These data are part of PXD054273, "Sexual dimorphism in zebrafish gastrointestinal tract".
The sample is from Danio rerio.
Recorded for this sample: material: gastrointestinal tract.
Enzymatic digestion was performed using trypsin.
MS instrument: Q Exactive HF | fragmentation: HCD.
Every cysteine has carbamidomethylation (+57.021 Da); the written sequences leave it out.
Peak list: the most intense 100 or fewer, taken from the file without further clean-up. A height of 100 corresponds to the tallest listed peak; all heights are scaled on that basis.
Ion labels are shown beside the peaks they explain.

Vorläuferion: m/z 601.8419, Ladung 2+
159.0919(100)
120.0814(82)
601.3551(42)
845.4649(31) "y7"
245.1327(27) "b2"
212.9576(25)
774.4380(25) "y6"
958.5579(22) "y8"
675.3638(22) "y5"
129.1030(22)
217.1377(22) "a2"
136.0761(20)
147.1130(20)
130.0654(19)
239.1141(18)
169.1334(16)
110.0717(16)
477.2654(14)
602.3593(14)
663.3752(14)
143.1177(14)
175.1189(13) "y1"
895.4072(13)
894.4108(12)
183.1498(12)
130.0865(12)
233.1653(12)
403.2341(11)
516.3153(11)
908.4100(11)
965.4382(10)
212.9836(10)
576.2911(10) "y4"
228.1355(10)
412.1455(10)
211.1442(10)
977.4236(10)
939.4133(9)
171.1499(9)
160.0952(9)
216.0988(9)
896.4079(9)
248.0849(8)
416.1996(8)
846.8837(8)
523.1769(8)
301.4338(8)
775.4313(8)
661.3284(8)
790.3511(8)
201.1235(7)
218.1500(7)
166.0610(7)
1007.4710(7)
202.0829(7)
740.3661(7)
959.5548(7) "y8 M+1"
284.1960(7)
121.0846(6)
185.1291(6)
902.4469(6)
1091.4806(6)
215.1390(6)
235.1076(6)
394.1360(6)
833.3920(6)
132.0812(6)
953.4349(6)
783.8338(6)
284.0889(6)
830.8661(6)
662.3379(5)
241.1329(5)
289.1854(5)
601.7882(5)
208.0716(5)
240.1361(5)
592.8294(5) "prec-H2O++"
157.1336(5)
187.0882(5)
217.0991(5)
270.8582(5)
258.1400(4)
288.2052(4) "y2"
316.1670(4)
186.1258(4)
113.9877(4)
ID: LMLAVVQCIR
Est. probability: 99%
Close rivals: none
Chemical formula: C52H95N15O13S2